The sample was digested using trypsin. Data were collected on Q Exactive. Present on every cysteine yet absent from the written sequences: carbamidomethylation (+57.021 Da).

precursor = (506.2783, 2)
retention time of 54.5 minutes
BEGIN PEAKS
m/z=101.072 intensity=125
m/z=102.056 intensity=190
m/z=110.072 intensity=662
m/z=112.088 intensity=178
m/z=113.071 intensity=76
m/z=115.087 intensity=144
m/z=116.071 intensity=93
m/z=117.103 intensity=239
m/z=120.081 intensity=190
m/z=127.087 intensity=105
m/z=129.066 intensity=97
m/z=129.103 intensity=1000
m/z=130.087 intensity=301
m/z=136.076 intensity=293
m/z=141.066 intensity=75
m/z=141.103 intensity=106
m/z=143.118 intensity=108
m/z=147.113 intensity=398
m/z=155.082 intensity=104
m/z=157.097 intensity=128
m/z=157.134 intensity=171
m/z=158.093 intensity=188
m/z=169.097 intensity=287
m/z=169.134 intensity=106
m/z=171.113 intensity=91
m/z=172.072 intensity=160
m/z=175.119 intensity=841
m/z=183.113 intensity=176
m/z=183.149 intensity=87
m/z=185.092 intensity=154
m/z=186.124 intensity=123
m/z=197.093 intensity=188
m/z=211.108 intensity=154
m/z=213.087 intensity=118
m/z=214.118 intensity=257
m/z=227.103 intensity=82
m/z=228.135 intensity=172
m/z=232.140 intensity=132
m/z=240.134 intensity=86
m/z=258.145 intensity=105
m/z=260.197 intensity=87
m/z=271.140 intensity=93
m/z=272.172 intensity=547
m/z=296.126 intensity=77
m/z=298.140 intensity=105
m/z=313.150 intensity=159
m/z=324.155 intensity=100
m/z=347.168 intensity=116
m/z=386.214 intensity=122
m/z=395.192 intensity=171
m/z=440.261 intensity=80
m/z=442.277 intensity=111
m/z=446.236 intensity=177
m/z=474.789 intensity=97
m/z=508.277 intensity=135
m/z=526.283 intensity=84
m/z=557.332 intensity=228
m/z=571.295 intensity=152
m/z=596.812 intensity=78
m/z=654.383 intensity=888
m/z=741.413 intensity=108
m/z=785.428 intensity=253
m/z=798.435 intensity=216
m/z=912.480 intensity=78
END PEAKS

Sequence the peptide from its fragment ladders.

With a charge of 2+, the precursor at m/z 506.2783 amounts to 1010.542 Da as a neutral molecule.

Take water plus a proton (19.018) as the start and read the y series from the C-terminus:
y1 147.113: +128.095 = K
y2 260.197: +113.084 = L/I
y(n) 557.332: +297.135 = an open gap
y(n) 654.383: +97.051 = P
y(n) 741.413: +87.030 = S
y(n) 798.435: +57.022 = G
y(n) 912.480: +114.045 = N
Difference between MH+ and the last y ion: 99.07 = V

Reading from the N-terminal end, the b series starts at a proton (1.007):
b2 214.118: +213.111 = a gap that fits G + R, or N + V (order open)
b3 271.140: +57.022 = G

The steps fix VNGSP[297.135 Da]LK, where a mass stands for residues that they leave open. I and L are not distinguished.

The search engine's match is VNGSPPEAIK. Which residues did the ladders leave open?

297.135: PEA, 297.132 by calculation
The peptide's calculated mass is 1010.540 Da.

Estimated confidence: very high, 99%
Peak labels: y1 (147.113) | y2 (260.197) | y5 (557.332) | y6 (654.383) | y7 (741.413) | y8 (798.435) | y9 (912.480) | b2 (214.118) | b3 (271.140) | y1-H2O (129.103) | y1-NH3 (130.087) | b2-NH3 (197.093) | a2 (186.124) | internal-PEA (298.140) | internal-PPE (324.155) | internal-PPEA (395.192) | internal-PPEAI (508.277) | imm(E) (102.056)